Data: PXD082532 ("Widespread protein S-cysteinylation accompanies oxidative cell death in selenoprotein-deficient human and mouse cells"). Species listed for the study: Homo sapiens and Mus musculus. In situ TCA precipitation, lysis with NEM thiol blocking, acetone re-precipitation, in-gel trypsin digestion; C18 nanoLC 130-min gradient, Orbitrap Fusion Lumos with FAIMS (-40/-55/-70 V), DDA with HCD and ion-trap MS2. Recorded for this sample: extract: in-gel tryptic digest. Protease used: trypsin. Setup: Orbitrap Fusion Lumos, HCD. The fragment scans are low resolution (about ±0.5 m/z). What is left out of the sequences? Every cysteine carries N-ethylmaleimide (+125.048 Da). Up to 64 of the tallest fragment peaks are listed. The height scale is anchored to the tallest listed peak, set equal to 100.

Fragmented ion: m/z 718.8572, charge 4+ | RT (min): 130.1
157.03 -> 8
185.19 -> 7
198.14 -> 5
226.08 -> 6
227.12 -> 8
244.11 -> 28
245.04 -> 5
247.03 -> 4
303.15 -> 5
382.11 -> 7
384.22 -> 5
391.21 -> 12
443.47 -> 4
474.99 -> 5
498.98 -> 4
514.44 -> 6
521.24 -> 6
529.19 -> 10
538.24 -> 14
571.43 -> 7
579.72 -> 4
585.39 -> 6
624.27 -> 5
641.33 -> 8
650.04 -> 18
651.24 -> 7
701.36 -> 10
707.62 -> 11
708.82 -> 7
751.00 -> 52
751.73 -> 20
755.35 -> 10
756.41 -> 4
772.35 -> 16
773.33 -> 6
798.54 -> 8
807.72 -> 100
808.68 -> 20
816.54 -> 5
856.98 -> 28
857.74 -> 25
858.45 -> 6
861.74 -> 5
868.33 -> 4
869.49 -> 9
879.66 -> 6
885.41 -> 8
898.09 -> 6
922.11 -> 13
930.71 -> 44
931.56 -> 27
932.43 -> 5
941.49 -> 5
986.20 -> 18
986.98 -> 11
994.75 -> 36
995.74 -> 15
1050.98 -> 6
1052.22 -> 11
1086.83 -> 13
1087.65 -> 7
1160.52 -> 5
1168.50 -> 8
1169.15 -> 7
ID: [Acetyl]-SNFFYAIQFVLSDEFSHLRPEQR (confidence 75%); another sequence or form (confidence 25%)
Assignments: y2 +QR = 303.15 | y4 +PE = 529.19 | y9(2+) = 585.39 | y10(2+) +E = 650.04 | y11(2+) +D = 707.62 | y12(2+) +S = 751.00 | y13(2+) +L = 807.72 | y14(2+) +V = 856.98 | y15(2+) +F = 930.71 | y16(2+) +Q = 994.75 | y17(2+) +I = 1050.98 | y18(2+) +A = 1086.83 | y19(2+) +Y = 1168.50 | b2 +[Acetyl]-SN = 244.11 | b3 +F = 391.21 | b4 +F = 538.24 | b6 +YA = 772.35 | b7 +I = 885.41 | b9 +QF = 1160.52 | b2-H2O = 226.08 | b2-NH3 = 227.12 | b4-NH3 = 521.24 | b6-NH3 = 755.35 | b7-NH3 = 868.33 | b5 or y17(3+) = 701.36 | b6-NH3 iso1 = 756.41 | b6 iso1 = 773.33